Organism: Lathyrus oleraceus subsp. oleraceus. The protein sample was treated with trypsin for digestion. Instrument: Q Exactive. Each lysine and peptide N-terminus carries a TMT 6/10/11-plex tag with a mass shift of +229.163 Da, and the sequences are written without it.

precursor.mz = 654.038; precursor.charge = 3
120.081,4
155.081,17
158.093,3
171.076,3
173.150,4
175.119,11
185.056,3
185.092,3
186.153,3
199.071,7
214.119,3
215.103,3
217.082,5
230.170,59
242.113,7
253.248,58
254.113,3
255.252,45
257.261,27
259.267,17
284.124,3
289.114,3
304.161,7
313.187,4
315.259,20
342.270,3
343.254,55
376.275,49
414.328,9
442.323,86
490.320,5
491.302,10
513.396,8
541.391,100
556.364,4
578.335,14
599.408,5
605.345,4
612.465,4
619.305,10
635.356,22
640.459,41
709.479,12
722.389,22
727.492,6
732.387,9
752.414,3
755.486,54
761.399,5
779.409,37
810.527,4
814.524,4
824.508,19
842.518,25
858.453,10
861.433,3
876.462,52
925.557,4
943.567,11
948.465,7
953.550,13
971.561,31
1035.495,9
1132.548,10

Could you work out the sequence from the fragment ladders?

Precursor at m/z 654.038 and 3+, hence neutral mass 1959.092 Da.

y series (read from the C-terminus; start 19.018, water plus a proton):
y1 376.275: +357.257 = K(+229.16)
y2 491.302: +115.027 = D
y3 578.335: +87.033 = S
y4 635.356: +57.021 = G
y5 722.389: +87.033 = S
y6 779.409: +57.020 = G
y7 876.462: +97.053 = P
Last y ion to MH+: 1083.64 = an open gap

b ladder, read from the N-terminal end, beginning with a proton (1.007):
b1 343.254: +342.247 = L/I with the terminal +229.16
b2 442.323: +99.069 = V
b3 541.391: +99.068 = V
b4 640.459: +99.068 = V
b5 755.486: +115.027 = D
b6 842.518: +87.032 = S
b7 971.561: +129.043 = E

From b 971.561, y 876.462 and the neutral mass: 113.08 = L/I

Matched peptide: IVVVDSELPGSGSDK. Calculated mass: 1959.093 Da. The ladders do not distinguish L from I.

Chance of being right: 0.99
Annotation: 155.081 (int(PG)), 199.071 (int(SE-18)), 215.103 (int(VD)), 217.082 (int(SE)), 230.170 (cleaved tag), 242.113 (int(PGS)), 289.114 (int(GSGS)), 315.259 (a1), 343.254 (b1), 376.275 (y1), 414.328 (a2), 442.323 (b2), 491.302 (y2), 513.396 (a3), 541.391 (b3), 578.335 (y3), 612.465 (a4), 635.356 (y4), 640.459 (b4), 722.389 (y5), 727.492 (a5), 755.486 (b5), 761.399 (y6-18), 779.409 (y6), 814.524 (a6), 824.508 (b6-18), 842.518 (b6), 858.453 (y7-18), 876.462 (y7), 943.567 (a7), 953.550 (b7-18), 971.561 (b7)